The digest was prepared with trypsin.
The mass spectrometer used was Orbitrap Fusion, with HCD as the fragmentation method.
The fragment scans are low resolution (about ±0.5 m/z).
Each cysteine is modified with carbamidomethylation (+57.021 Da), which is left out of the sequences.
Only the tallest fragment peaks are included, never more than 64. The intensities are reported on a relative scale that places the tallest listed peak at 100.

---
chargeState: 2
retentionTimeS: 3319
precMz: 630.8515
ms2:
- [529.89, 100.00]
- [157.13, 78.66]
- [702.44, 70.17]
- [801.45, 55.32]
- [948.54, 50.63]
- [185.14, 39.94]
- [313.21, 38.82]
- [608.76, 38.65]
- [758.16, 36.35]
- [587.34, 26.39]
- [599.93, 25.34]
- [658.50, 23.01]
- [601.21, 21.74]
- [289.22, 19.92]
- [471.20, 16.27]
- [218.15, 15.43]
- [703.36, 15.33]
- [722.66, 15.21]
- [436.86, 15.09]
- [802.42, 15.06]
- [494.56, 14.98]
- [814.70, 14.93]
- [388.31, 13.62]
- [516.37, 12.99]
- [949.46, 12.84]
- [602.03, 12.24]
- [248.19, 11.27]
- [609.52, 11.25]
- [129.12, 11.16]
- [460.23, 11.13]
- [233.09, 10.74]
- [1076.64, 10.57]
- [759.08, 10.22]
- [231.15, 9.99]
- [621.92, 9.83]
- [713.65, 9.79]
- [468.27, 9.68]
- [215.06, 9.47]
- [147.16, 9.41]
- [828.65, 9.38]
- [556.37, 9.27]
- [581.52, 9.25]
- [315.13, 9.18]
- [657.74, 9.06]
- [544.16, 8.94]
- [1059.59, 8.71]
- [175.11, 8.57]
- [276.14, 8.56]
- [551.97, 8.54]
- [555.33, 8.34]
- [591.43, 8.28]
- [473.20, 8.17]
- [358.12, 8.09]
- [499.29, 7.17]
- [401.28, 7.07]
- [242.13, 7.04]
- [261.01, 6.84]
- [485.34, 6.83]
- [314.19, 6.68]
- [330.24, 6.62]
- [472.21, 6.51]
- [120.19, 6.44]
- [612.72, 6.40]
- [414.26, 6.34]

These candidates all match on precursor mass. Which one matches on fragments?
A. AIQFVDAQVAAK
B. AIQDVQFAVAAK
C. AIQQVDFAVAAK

Answer: A

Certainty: 0.99
Peak labels: {"Imm-F": 120.19, "y1-H2O": 129.12, "y1": 147.16, "a2": 157.13, "b2": 185.14, "y2": 218.15, "y3": 289.22, "b3": 313.21, "y4": 388.31, "y8(2+)": 401.28, "b4": 460.23, "y5-NH3": 499.29, "y5": 516.37, "y10-H2O(2+)": 529.89, "y6": 587.34, "precursor-H2O(2+)": 621.92, "y7": 702.44, "y7+i": 703.36, "y8": 801.45, "y8+i": 802.42, "y9": 948.54, "y9+i": 949.46, "y10-NH3": 1059.59, "y10": 1076.64}